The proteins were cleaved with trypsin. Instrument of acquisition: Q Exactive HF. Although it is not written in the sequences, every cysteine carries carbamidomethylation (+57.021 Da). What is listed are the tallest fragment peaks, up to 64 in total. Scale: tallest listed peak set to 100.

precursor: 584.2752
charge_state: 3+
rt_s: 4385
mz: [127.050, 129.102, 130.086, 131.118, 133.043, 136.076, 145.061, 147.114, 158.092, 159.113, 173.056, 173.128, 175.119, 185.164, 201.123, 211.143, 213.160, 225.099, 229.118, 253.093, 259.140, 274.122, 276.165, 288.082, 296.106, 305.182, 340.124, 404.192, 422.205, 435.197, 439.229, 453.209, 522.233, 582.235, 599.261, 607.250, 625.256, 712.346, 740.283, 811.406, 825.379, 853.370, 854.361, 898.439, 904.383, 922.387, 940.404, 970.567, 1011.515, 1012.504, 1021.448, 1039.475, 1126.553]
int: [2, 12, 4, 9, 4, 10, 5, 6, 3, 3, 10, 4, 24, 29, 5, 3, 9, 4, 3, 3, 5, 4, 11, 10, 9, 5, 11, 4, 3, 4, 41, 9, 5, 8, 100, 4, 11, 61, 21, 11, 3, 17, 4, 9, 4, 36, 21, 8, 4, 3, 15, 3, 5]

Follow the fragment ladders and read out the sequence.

Precursor m/z 584.2752 at 3+ works out to 1749.804 Da neutral mass.

y-ion ladder, read starting at the C-terminus, from H2O plus a proton (19.018):
y1 175.119: +156.101 = R
y2 276.165: +101.046 = T
y3 439.229: +163.064 = Y
y4 599.261: +160.032 = C(+57.02)
y5 712.346: +113.085 = L/I
y6 811.406: +99.060 = V
y7 898.439: +87.033 = S
y8 1011.515: +113.076 = L/I
y9 1126.553: +115.038 = D
Taking the last y ion from MH+ leaves 624.26 = a gap, not read here

The b ladder begins at 1.007 (a proton) and is read from the N-terminus:
b2 173.056: +172.049 = possibly D + G (order not shown)
b3 288.082: +115.026 = D
b? 625.256: +337.174 = a gap, not read here
b? 740.283: +115.027 = D
b? 853.370: +113.087 = L/I
b? 940.404: +87.034 = S
b? 1039.475: +99.071 = V

Reading, N- to C-terminus: [172.049]D[337.174]DLSVLCYTR (unresolved stretches are given as masses). L = Leu or Ile.

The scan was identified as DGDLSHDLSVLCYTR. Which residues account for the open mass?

DG accounts for the 172.049 gap (calc. 172.048).
LSH accounts for the 337.174 gap (calc. 337.175).
Total: 1749.799 Da calculated, 1749.804 Da from the precursor.

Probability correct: 99%
Assignments: {"imm. C(cam)": 133.043, "imm. Y": 136.076, "a2": 145.061, "y1-NH3": 158.092, "b2": 173.056, "internal-LS-CO": 173.128, "y1": 175.119, "internal-VL-CO": 185.164, "internal-LS": 201.123, "internal-VL": 213.160, "internal-SH": 225.099, "internal-DL": 229.118, "internal-HD": 253.093, "y2-NH3": 259.140, "internal-LC": 274.122, "y2": 276.165, "b3": 288.082, "internal-SHD": 340.124, "y3-NH3": 422.205, "y3": 439.229, "internal-DLSH": 453.209, "y4-NH3": 582.235, "y4": 599.261, "b6-H2O": 607.250, "b6": 625.256, "y5": 712.346, "b7": 740.283, "y6": 811.406, "b8": 853.370, "y7": 898.439, "b9-H2O": 922.387, "b9": 940.404, "y8": 1011.515, "b10-H2O": 1021.448, "b10": 1039.475, "y9": 1126.553}